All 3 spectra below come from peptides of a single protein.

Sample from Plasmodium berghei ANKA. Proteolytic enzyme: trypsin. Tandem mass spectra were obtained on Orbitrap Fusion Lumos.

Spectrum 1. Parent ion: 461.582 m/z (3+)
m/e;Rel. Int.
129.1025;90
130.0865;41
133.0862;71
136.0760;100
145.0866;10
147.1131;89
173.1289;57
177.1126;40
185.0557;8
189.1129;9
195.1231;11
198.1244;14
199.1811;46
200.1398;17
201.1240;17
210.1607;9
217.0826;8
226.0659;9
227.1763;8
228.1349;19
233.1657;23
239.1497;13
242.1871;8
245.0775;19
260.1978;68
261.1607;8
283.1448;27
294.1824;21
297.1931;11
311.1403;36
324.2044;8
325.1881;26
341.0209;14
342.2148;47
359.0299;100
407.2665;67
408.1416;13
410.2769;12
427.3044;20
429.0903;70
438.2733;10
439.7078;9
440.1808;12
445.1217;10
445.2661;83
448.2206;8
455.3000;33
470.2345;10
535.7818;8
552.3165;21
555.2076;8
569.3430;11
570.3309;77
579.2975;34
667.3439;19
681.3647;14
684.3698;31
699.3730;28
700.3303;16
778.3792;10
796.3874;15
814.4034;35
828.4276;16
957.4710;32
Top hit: KVNLNDEYFLK (99%)
Peak annotations: 129.1025 is y1-H2O | 130.0865 is y1-NH3 | 136.0760 is Y immonium | 147.1131 is y1 | 200.1398 is internal NL-CO | 210.1607 is b2-H2O | 217.0826 is internal DE-CO | 228.1349 is internal NL | 233.1657 is internal FL-CO | 242.1871 is y2-H2O | 245.0775 is internal DE | 260.1978 is y2 | 261.1607 is internal FL | 283.1448 is internal YF-CO | 311.1403 is internal YF | 324.2044 is b3-H2O | 325.1881 is b3-NH3 | 342.2148 is b3 | 407.2665 is y3 | 408.1416 is internal DEY | 427.3044 is a4 | 438.2733 is b4-NH3 | 440.1808 is internal EYF | 455.3000 is b4 | 552.3165 is b5-NH3 | 555.2076 is internal DEYF | 569.3430 is b5 | 570.3309 is y4 | 667.3439 is b6-NH3 | 681.3647 is y5-H2O | 684.3698 is b6 | 699.3730 is y5 | 796.3874 is b7-NH3 | 814.4034 is y6

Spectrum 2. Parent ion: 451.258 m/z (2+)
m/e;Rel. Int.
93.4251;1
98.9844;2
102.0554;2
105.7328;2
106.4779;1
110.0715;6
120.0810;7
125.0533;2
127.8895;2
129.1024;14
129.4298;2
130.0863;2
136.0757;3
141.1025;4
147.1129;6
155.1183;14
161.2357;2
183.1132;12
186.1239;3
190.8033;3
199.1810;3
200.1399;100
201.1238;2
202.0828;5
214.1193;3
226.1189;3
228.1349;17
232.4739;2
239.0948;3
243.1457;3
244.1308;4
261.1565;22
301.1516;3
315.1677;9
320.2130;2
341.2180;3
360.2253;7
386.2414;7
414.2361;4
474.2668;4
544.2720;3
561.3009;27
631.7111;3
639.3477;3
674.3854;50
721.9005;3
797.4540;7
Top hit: NILSNVNK (99%)
Peak annotations: 129.1024 is y1-H2O | 130.0863 is y1-NH3 | 147.1129 is y1 | 183.1132 is internal LS-H2O | 186.1239 is internal NV-CO | 200.1399 is a2 | 201.1238 is internal LS | 202.0828 is internal SN | 214.1193 is internal NV | 228.1349 is b2 | 243.1457 is y2-H2O | 244.1308 is y2-NH3 | 261.1565 is y2 | 301.1516 is internal SNV | 315.1677 is internal LSN | 341.2180 is b3 | 360.2253 is y3 | 414.2361 is internal LSNV | 474.2668 is y4 | 544.2720 is y5-NH3 | 561.3009 is y5 | 674.3854 is y6

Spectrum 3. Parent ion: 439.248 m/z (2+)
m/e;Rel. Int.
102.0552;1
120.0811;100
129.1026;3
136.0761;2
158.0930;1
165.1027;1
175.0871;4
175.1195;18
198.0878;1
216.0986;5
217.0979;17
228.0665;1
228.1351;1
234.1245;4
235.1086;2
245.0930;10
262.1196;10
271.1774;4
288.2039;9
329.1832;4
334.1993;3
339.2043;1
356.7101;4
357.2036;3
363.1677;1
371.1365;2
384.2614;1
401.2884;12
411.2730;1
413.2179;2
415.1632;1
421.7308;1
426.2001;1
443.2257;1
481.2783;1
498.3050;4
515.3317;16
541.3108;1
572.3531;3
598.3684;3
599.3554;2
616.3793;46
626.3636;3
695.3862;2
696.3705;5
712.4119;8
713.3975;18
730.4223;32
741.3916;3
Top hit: FNTNLIR (99%)
Peak annotations: 120.0811 is F immonium | 158.0930 is y1-NH3 | 175.1195 is y1 | 198.0878 is internal NT-H2O | 216.0986 is internal NT | 228.1351 is internal NL | 234.1245 is a2 | 245.0930 is b2-NH3 | 262.1196 is b2 | 271.1774 is y2-NH3 | 288.2039 is y2 | 329.1832 is internal TNL | 356.7101 is y6-H2O^2+ | 357.2036 is y6-NH3^2+ | 363.1677 is b3 | 384.2614 is y3-NH3 | 401.2884 is y3 | 443.2257 is internal NTNL | 498.3050 is y4-NH3 | 515.3317 is y4 | 598.3684 is y5-H2O | 599.3554 is y5-NH3 | 616.3793 is y5 | 712.4119 is y6-H2O | 713.3975 is y6-NH3 | 730.4223 is y6

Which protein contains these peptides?
ATP-dependent 6-phosphofructokinase, putative (PBANKA_0919900, A0A509AK36).

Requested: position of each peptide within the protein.
NILSNVNK (600-607), KVNLNDEYFLK (653-663), FNTNLIR (785-791).

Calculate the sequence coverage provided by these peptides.
2% (26 of 1377 residues).